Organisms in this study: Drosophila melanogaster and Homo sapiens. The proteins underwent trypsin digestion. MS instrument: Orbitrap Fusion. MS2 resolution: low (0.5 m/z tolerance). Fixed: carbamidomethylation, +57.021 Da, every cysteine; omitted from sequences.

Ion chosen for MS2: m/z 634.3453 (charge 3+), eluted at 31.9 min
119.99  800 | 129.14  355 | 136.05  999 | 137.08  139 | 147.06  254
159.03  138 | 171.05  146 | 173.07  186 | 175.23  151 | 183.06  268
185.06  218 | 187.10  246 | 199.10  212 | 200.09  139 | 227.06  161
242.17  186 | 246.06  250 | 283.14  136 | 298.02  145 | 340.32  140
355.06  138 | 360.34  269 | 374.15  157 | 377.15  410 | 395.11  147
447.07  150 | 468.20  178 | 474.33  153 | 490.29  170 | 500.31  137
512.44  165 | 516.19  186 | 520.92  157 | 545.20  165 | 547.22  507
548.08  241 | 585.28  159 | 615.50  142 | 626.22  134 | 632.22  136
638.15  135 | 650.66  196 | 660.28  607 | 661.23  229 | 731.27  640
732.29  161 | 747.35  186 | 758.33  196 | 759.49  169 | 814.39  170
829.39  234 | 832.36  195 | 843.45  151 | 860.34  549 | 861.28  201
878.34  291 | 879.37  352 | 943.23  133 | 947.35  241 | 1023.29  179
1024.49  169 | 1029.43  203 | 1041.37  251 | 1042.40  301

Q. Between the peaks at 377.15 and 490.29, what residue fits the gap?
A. The spacing of 113.14 matches leucine or isoleucine (L/I), whose residue mass is 113.08.

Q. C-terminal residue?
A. Lysine [K].

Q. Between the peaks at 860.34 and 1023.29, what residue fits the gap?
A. Observed 162.95, residue mass 163.06, matched to tyrosine (Y).

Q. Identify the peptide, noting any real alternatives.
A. MNLKYPIYFALGLTEK 99%

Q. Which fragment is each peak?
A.
imm(Y): 136.05
imm(F): 119.99
y7: 731.27
y6: 660.28
b7: 860.34
y5: 547.22
y3: 377.15
y1-H2O: 129.14
y8: 878.34
y1: 147.06
y9: 1041.37
b2: 246.06
y5 M+1: 548.08
y6 M+1: 661.23
b7 M+1: 861.28
b6: 747.35
b8: 1023.29
y4: 490.29
b8^2+ or y9-H2O^2+: 512.44
y7 M+1: 732.29
b6^2+: 374.15
b5-H2O: 632.22
y11^2+: 626.22

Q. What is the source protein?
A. Integrator complex subunit 11 (IntS11, Q9VAH9, Drosophila melanogaster), residues 259 to 274.

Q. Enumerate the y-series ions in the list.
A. y1, y3, y4, y5, y6, y7, y8, y9 and y11.

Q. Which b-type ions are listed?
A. b2, b6, b7 and b8.

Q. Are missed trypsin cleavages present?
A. No cut occurred after K4, so the count is 1.